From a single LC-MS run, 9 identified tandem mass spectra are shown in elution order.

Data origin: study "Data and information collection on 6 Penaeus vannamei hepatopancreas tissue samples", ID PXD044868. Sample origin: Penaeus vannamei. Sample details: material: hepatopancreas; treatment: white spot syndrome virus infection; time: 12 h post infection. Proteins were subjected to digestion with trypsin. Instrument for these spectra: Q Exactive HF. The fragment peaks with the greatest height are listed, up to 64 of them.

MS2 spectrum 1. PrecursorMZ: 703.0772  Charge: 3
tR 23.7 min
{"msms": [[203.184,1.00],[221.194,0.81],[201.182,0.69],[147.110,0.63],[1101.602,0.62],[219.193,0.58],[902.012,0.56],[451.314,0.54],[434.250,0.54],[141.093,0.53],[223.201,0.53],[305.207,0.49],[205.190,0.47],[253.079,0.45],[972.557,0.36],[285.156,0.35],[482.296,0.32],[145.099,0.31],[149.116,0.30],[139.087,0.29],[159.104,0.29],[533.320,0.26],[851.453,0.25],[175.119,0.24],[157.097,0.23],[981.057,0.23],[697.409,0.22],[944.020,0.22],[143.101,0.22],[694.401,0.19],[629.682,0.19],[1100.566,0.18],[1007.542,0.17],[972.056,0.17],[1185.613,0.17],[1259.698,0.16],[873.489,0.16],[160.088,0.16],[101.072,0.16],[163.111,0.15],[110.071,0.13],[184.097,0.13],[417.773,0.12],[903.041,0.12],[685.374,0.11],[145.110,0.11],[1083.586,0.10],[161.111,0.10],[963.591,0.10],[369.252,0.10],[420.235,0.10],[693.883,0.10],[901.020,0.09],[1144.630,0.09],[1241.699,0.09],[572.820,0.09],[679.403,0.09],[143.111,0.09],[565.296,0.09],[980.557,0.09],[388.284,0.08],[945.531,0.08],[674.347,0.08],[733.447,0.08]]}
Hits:
#1 (itraq8)-K(itraq8)YEDEINK(itraq8)R, 90%
Marked peaks: [(175.12, "y1"), (305.21, "whole tag"), (369.25, "b1 2+"), (417.77, "y4 2+"), (482.30, "y5 2+"), (572.82, "b4 2+"), (685.37, "b6-NH3 2+"), (693.88, "b6 2+"), (697.41, "parent-NH3 3+"), (963.59, "y5"), (1144.63, "b4")]

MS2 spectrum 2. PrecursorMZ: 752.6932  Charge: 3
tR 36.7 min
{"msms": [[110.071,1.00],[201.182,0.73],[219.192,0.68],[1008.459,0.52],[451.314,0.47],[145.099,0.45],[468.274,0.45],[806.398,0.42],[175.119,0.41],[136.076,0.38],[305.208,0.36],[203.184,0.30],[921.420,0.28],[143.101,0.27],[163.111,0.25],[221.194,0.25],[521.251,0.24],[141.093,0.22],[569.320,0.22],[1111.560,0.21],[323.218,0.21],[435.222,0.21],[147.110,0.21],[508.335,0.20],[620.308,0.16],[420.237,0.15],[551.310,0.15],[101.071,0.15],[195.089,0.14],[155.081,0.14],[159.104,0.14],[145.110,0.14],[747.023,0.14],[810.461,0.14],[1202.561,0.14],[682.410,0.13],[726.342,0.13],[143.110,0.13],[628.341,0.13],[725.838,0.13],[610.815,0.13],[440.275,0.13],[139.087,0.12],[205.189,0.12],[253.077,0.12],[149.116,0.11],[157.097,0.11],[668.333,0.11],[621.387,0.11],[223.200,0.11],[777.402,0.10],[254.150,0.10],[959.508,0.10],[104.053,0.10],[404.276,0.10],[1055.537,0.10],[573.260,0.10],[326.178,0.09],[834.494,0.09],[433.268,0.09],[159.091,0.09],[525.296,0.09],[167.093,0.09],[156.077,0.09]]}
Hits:
#1 (itraq8)-YTIQEDGHSDWVSC(cam)VR, 99%
Marked peaks: [(101.07, "immonium Q"), (110.07, "immonium H"), (136.08, "immonium Y"), (159.09, "immonium W"), (175.12, "y1"), (440.28, "a1"), (468.27, "b1"), (521.25, "y4"), (551.31, "b2-H2O"), (569.32, "b2"), (573.26, "y9 2+"), (620.31, "y5"), (668.33, "b9 2+"), (682.41, "b3"), (725.84, "b10 2+"), (726.34, "b10 2+ M+1"), (747.02, "parent-NH3 3+"), (806.40, "y6"), (810.46, "b4"), (921.42, "y7"), (1008.46, "y8"), (1111.56, "b7")]

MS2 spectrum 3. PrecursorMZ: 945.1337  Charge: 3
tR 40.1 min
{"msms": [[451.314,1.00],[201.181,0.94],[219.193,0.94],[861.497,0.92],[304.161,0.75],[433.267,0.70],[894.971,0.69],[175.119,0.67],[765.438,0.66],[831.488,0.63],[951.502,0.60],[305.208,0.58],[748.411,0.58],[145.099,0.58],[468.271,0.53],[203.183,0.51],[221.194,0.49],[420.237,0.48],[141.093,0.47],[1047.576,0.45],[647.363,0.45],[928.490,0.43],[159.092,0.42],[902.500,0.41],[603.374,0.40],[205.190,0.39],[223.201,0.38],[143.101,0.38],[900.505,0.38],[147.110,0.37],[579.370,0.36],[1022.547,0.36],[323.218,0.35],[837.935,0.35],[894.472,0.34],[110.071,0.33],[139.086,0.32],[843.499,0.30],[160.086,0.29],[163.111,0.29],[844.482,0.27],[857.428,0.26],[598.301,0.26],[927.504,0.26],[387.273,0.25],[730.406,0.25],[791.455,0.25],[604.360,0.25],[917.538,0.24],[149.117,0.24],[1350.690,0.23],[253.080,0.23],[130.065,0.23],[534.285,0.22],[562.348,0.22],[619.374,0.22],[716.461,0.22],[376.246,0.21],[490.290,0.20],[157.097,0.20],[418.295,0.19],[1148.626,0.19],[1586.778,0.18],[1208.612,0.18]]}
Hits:
#1 (itraq8)-DNLTLWTSDM(ox)QGEAGEGEQK(itraq8), 99%
Marked peaks: [(159.09, "immonium W"), (420.24, "b1"), (451.31, "y1"), (534.29, "b2"), (562.35, "y2-NH3"), (579.37, "y2"), (619.37, "a3"), (647.36, "b3"), (730.41, "b4-H2O"), (748.41, "b4"), (765.44, "y4"), (843.50, "b5-H2O"), (844.48, "b5-NH3"), (861.50, "b5"), (894.47, "y5"), (951.50, "y6"), (1022.55, "y7"), (1047.58, "b6"), (1148.63, "b7"), (1208.61, "y9"), (1350.69, "b9")]

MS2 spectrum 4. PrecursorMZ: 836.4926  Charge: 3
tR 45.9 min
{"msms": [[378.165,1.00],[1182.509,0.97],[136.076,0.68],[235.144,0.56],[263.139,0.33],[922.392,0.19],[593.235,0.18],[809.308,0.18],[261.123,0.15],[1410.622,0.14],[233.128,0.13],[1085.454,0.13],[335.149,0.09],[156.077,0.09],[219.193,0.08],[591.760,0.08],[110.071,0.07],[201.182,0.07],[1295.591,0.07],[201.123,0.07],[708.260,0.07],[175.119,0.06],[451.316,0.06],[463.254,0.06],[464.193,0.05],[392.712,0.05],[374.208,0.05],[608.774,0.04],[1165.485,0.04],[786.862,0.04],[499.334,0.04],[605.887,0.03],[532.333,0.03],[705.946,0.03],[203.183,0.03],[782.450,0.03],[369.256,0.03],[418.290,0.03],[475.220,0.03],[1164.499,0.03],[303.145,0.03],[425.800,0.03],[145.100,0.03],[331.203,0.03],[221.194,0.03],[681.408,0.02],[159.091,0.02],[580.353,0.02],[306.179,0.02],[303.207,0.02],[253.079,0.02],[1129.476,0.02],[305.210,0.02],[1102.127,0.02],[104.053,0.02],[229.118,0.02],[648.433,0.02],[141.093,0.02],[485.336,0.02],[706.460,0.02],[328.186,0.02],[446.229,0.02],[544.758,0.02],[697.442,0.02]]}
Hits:
#1 (itraq8)-K(itraq8)LFVGGLSWETTEK(itraq8), 90%
Marked peaks: [(159.09, "immonium W"), (305.21, "whole tag"), (369.26, "b1 2+"), (425.80, "b2 2+"), (451.32, "y1"), (499.33, "b3 2+"), (580.35, "y2"), (605.89, "b6 2+"), (681.41, "y3"), (697.44, "b8-NH3 2+"), (705.95, "b8 2+"), (782.45, "y4")]

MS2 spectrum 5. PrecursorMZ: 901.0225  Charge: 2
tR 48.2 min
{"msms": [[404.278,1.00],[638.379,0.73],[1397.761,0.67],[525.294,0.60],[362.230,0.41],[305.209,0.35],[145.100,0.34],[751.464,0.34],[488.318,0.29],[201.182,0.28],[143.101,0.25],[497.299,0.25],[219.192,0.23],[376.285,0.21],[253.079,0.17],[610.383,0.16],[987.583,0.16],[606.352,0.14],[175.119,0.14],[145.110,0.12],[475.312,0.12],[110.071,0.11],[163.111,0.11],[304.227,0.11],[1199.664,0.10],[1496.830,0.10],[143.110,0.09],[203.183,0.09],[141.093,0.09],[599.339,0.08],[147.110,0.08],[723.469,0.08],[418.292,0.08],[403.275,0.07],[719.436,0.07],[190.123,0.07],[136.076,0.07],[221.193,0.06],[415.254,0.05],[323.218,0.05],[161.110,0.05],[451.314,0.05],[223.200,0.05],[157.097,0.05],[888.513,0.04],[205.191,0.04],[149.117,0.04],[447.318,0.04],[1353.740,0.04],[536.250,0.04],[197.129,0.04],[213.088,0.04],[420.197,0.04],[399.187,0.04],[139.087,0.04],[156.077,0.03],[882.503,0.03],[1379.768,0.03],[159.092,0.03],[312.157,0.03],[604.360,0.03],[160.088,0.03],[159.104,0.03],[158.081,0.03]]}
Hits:
#1 (itraq8)-VPTPDVSVVDLTVR, 90%
Marked peaks: [(175.12, "y1"), (305.21, "whole tag"), (312.16, "internal-PDV"), (376.29, "a1"), (399.19, "internal-PDVS"), (404.28, "b1"), (488.32, "y4"), (888.51, "y8"), (987.58, "y9"), (1199.66, "y11"), (1397.76, "y13")]

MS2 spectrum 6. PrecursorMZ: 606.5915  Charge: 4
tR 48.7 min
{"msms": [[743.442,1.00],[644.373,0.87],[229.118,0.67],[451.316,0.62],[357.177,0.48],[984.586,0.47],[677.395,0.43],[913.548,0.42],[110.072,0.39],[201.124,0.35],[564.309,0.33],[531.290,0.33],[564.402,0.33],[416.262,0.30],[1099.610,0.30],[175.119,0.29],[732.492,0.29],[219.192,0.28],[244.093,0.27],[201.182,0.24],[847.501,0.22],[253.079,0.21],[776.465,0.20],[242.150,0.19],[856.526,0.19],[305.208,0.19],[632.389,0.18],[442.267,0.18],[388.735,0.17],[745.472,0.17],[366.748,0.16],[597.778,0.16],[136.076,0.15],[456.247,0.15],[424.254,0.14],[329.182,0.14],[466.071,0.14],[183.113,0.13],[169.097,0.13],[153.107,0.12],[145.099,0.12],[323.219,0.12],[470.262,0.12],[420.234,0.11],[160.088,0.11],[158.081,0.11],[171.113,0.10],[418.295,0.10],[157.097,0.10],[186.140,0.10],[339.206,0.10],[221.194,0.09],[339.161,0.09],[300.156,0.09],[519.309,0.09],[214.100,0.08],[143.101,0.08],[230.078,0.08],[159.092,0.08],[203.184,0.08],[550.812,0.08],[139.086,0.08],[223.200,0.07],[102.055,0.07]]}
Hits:
#1 (itraq8)-MGAIVAVTGDGVNDSPALK(itraq8), 90%
Marked peaks: [(366.75, "y4 2+"), (451.32, "y1"), (564.31, "b3"), (564.40, "y2"), (677.40, "b4"), (732.49, "y4"), (776.47, "b5"), (847.50, "b6")]

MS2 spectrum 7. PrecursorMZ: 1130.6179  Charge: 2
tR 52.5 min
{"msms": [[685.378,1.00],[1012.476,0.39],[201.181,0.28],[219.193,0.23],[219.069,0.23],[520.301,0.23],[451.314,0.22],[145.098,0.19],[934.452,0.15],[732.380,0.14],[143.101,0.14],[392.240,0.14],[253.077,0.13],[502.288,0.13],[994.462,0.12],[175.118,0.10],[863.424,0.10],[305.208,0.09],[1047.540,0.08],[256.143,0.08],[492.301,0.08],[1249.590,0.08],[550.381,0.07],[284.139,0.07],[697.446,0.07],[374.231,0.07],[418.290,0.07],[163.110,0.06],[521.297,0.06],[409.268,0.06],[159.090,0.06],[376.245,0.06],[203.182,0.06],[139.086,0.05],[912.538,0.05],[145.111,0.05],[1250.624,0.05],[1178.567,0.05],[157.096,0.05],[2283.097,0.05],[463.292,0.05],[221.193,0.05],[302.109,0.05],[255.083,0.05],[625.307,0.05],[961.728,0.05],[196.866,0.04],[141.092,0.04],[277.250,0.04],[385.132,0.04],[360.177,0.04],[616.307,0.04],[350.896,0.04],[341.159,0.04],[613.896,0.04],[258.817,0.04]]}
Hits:
#1 (itraq8)-SQPDMAIMAVNTFVK(itraq8), 99%
Marked peaks: [(305.21, "whole tag"), (392.24, "b1"), (451.31, "y1"), (492.30, "a2"), (502.29, "b2-H2O"), (520.30, "b2"), (550.38, "y2"), (697.45, "y3"), (732.38, "b4"), (863.42, "b5"), (912.54, "y5"), (934.45, "b6"), (1047.54, "b7"), (1178.57, "b8"), (1249.59, "b9")]

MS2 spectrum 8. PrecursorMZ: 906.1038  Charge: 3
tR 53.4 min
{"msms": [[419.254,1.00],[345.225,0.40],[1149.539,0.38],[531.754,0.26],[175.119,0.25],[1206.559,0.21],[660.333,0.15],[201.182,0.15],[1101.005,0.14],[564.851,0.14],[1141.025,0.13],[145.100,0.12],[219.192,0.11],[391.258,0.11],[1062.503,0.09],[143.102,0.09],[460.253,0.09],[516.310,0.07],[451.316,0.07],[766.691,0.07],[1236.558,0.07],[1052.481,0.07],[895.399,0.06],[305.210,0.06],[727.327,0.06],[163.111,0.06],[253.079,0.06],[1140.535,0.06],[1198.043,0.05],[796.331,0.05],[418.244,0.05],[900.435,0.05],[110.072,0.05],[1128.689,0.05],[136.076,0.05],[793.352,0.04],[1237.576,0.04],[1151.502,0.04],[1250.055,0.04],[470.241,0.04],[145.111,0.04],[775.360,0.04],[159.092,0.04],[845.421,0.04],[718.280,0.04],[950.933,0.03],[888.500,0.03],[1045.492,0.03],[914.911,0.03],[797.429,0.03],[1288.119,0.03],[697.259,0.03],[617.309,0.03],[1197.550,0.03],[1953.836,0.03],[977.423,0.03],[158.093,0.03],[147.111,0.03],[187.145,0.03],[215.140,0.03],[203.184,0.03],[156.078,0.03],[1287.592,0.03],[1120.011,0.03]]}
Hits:
#1 (itraq8)-NPPGFAFVEFEDMRDAEDAVR, 99%
Marked peaks: [(158.09, "y1-NH3"), (175.12, "y1"), (345.23, "y3"), (391.26, "a1"), (419.25, "b1"), (460.25, "y4"), (470.24, "internal-PPGFA"), (516.31, "b2"), (531.75, "y9 2+"), (617.31, "internal-PPGFAF"), (660.33, "y6"), (727.33, "y12 2+"), (766.69, "y20 3+"), (775.36, "y7"), (900.44, "parent-NH3 3+"), (914.91, "y15 2+"), (1052.48, "y18 2+"), (1062.50, "y9"), (1101.01, "y19 2+"), (1140.54, "y20-H2O 2+"), (1141.03, "y20-NH3 2+"), (1149.54, "y20 2+")]

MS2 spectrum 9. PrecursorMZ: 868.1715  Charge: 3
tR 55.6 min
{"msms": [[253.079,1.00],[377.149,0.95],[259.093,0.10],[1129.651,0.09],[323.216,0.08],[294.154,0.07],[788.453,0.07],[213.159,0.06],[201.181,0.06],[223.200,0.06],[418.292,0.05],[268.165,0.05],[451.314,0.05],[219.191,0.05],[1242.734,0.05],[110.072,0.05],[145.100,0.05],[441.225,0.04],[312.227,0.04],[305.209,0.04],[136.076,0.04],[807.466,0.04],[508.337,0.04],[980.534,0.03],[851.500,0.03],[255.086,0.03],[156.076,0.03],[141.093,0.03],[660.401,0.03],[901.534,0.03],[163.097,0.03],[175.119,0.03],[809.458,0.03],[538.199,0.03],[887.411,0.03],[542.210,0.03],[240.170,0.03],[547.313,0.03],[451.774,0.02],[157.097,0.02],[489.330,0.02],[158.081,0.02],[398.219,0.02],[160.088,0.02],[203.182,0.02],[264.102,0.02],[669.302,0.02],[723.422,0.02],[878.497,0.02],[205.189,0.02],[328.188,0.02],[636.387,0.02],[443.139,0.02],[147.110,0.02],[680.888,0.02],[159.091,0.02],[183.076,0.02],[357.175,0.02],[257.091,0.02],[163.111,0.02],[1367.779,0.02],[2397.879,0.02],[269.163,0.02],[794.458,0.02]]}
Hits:
#1 (itraq8)-GANIQLLDLPGIIEGASQGK(itraq8), 90%
Marked peaks: [(305.21, "whole tag"), (451.31, "y1"), (508.34, "y2"), (547.31, "b3"), (636.39, "y3"), (660.40, "b4"), (680.89, "y11 2+"), (723.42, "y4"), (788.45, "b5"), (794.46, "y5"), (851.50, "y6"), (901.53, "b6"), (980.53, "y7"), (1129.65, "b8"), (1242.73, "b9")]